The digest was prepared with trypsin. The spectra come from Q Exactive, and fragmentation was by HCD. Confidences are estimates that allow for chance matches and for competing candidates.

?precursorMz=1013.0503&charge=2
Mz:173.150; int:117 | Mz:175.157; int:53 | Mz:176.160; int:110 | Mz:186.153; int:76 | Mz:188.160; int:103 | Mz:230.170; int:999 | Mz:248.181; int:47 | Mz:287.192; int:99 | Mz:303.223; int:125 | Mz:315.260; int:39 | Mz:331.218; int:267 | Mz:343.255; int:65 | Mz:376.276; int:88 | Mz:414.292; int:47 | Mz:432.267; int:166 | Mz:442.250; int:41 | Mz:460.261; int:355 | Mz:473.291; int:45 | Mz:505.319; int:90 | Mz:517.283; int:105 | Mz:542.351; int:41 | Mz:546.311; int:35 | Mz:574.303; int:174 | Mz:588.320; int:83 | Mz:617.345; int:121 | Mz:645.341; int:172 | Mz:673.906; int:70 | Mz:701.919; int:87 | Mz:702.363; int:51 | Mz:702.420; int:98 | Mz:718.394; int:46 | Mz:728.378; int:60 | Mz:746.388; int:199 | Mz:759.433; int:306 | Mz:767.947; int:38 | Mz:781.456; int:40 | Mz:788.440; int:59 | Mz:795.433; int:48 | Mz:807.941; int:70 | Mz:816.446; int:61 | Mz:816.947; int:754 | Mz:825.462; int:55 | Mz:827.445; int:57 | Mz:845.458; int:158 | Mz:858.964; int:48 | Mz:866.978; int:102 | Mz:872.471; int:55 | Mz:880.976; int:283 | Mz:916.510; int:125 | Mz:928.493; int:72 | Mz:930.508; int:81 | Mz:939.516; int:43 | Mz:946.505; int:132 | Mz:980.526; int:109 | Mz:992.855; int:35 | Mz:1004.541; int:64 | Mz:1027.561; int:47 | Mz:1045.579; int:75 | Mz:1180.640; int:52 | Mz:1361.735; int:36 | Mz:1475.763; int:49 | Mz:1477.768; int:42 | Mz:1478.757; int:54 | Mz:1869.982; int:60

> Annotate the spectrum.
- y(6), 980.53
- y(8) +TV, 1180.64
- b(1) +(tmt)-T, 331.22
- b(2) +E, 460.26
- b(3) +G, 517.28
- b(4) +G, 574.30
- b(5) +A, 645.34
- b(6) +T, 746.39
- b(7) +V, 845.46
- b(8) +T, 946.51
- b(9) +V, 1045.58
- b(10)++ +K(tmt), 701.92
- b(11)++ +D, 759.43
- b(12)++ +D, 816.95
- b(13)++ +Q, 880.98
- b(14)++ +V, 930.51
- b(2)-H2O, 442.25
- b(6)-H2O, 728.38
- b(7)-H2O, 827.45
- b(8)-H2O, 928.49
- b(9)-H2O, 1027.56
- b(12)-H2O++, 807.94
- b(13)-NH3++, 872.47
- a(1), 303.22
- a(2), 432.27
- a(4), 546.31
- a(5), 617.35
- a(6), 718.39
- precursor-NH3++, 1004.54
- K(tmt)D internal, 473.29
- K(tmt)DD internal, 588.32
- whole tag, 230.17
- b(10)++ isotope, 702.42

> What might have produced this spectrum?
#1 (tmt)-TEGGATVTVK(tmt)DDQVF 0.99